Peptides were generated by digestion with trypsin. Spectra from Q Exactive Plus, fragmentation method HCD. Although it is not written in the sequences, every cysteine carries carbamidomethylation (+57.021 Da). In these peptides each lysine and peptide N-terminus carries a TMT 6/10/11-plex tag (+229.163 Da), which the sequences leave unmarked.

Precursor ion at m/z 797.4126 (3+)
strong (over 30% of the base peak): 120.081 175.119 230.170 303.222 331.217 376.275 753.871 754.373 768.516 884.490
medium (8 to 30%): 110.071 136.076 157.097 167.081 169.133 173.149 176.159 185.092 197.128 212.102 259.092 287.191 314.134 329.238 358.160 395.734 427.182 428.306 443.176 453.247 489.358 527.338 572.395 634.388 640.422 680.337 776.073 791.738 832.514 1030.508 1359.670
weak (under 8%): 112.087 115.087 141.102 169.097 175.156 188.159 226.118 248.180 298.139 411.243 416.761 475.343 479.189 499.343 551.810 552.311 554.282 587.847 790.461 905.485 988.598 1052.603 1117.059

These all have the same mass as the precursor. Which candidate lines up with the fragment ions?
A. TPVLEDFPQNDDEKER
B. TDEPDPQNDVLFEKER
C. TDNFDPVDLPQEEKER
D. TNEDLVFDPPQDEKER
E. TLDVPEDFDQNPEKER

A, i.e. TPVLEDFPQNDDEKER. b and y ions matched in the spectrum: 13 for A, 5 for B, 5 for C, 7 for D and 7 for E.

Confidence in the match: 99%
Explained peaks:
y1 175.119
y4 790.461
y4^2 395.734
y5 905.485
y5^2 453.247
y9 1359.670
y9^2 680.337
y10^2 753.871
y15^2 1030.508
b1 331.217
b3 527.338
b4 640.422
b6 884.490
a1 303.222
a3 499.343
precursor-NH3^3 791.738
int. LED 358.160
int. PVLED 554.282
immonium R-NH3 112.087
immonium F 120.081
intact tag 230.170
y10^2 isotope 754.373